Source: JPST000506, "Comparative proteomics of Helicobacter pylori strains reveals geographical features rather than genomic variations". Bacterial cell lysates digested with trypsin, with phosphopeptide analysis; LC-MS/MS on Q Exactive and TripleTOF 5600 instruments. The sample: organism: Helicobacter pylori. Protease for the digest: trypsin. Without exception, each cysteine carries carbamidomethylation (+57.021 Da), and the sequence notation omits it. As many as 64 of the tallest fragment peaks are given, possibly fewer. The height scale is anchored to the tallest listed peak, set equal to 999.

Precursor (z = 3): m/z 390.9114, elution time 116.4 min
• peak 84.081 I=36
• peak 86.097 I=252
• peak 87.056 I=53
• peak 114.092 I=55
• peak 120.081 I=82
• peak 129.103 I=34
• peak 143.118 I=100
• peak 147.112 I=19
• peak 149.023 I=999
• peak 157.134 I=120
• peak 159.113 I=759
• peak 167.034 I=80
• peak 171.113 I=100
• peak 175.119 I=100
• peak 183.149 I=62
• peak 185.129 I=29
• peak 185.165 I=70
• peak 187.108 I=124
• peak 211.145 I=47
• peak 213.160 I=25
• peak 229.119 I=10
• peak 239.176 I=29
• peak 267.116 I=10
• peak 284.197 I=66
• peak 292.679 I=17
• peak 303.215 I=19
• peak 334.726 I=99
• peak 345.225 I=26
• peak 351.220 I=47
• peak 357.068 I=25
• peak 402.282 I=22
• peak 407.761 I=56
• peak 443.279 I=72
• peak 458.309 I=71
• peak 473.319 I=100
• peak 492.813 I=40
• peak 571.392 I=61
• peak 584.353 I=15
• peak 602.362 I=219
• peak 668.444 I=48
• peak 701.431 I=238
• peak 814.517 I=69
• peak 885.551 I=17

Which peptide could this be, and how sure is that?
SVVAIVEAVKR [confident]

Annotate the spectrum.
Imm-K-17 at 84.081 | Imm-L/I at 86.097 | internal VA-28 at 143.118 | internal AI-28 at 157.134 | a2 at 159.113 | internal VA at 171.113 | y1 at 175.119 | internal AI at 185.129 | internal IV-28 at 185.165 | b2 at 187.108 | internal IV at 213.160 | internal VE at 229.119 | internal VAI at 284.197 | y5-18^2 at 292.679 | y2 at 303.215 | y6^2 at 351.220 | y3 at 402.282 | y7^2 at 407.761 | y8^2 at 443.279 | y4 at 473.319 | y9^2 at 492.813 | y5-18 at 584.353 | y5 at 602.362 | y6 at 701.431 | y7 at 814.517 | y8 at 885.551
Apparently also in the isolation window: IPLIIGR, charge 2, m/z 391.27; its peaks: b2 at 211.145 | y3 at 345.225 | y4 at 458.309 | y5 at 571.392 | y6 at 668.444